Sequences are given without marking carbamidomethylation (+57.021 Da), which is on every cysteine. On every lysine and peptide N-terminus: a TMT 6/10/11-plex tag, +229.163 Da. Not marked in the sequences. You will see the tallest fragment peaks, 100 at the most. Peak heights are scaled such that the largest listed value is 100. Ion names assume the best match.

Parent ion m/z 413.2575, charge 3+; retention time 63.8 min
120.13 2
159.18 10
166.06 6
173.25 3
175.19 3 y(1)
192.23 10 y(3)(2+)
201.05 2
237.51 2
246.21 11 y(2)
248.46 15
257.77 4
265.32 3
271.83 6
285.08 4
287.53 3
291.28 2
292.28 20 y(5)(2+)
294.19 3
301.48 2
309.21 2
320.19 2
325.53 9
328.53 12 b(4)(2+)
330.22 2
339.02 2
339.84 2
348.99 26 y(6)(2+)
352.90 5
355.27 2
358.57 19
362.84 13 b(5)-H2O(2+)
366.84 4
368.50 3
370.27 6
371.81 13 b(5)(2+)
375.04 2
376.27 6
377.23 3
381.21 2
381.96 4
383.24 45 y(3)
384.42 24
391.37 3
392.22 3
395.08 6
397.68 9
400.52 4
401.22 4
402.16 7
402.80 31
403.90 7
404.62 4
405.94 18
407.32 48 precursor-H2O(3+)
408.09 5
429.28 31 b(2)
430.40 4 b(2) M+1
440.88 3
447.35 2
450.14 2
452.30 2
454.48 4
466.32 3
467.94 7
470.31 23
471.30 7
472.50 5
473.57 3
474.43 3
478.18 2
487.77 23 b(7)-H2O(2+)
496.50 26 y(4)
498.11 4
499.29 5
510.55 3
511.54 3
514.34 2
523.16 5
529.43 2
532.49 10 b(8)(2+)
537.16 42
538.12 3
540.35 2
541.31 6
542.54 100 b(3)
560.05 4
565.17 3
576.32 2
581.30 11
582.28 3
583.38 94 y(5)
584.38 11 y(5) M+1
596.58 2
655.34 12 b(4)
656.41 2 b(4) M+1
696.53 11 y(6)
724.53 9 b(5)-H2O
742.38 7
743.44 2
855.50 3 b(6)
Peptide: AQILSIHAR
P(correct): 0.99
Alternative assignments: none
Calculated monoisotopic mass: 1236.7505 Da; Mass error: +0.1 ppm; Backbone bonds with an ion: 7 of 8; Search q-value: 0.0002; Species: Paratrimastix pyriformis; Observed mass: 1236.751 Da

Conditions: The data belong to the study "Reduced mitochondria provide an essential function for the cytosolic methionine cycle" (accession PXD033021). The biological material was derived from Paratrimastix pyriformis. Conditions of this sample: material: cells; tmt channels: differential centrifugation subcellular fractions (LOPIT). Cleavage enzyme: trypsin. The mass spectrometer used was Orbitrap Fusion, with CID as the fragmentation method. Fragment m/z values are accurate only to about 0.5.